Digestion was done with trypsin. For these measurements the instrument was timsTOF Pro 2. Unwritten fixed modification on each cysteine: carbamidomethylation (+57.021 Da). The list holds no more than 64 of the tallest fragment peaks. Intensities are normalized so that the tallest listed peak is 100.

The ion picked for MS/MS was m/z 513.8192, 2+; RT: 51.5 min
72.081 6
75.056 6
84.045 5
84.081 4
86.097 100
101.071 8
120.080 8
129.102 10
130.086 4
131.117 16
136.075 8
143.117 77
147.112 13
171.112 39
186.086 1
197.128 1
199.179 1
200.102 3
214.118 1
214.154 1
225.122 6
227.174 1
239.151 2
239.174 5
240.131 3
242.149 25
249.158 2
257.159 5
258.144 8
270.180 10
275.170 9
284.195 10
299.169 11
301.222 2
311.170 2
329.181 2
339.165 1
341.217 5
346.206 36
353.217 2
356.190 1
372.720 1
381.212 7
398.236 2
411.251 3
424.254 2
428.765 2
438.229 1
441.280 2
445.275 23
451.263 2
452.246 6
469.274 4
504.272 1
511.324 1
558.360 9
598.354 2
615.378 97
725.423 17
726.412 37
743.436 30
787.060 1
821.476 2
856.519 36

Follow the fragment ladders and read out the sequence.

Precursor m/z 513.8192 at 2+ works out to 1025.624 Da neutral mass.

Start at 19.018 (water plus a proton) and follow the y series from the C-terminus:
y1 147.112: +128.094 = K
y2 275.170: +128.058 = Q
y3 346.206: +71.036 = A
y4 445.275: +99.069 = V
y5 558.360: +113.085 = L/I
y6 615.378: +57.018 = G
y7 743.436: +128.058 = Q
y8 856.519: +113.083 = L/I
Remaining mass between the last y ion and MH+: 170.11 = maybe A + V, or G + L/I; order not shown

The b series is read from the N-terminus and starts from a proton (1.007):
b2 171.112: +170.105 = maybe A + V, or G + L/I; order not shown
b3 284.195: +113.083 = L/I
b5 469.274: +185.079 = maybe A + N, or G + Q; order not shown

The steps fix [170.105 Da]LQGLVAQK, where a mass stands for residues that they leave open. L = Leu or Ile.

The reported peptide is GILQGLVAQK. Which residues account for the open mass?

170.105 Da is GI, whose residues add up to 170.106.
Peptide mass: 1025.623 Da (calculated).

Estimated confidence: 0.99
Peak identities:
* 72.081 = immonium V
* 84.045 = immonium Q-NH3
* 84.081 = immonium K-NH3
* 86.097 = immonium L/I
* 101.071 = immonium Q
* 129.102 = y1-H2O
* 130.086 = y1-NH3
* 143.117 = a2
* 147.112 = y1
* 171.112 = b2
* 186.086 = int QG
* 199.179 = int IL-CO
* 200.102 = int AQ
* 214.154 = int LQ-CO
* 227.174 = int IL
* 242.149 = int LQ
* 257.159 = y2-H2O
* 258.144 = y2-NH3
* 270.180 = int GLV
* 275.170 = y2
* 284.195 = b3
* 299.169 = int LQG
* 329.181 = y3-NH3
* 341.217 = int GLVA
* 346.206 = y3
* 398.236 = int QGLV
* 428.765 = y8++
* 441.280 = a5
* 445.275 = y4
* 451.263 = b5-H2O
* 452.246 = b5-NH3
* 469.274 = b5
* 558.360 = y5
* 598.354 = y6-NH3
* 615.378 = y6
* 726.412 = y7-NH3
* 743.436 = y7
* 856.519 = y8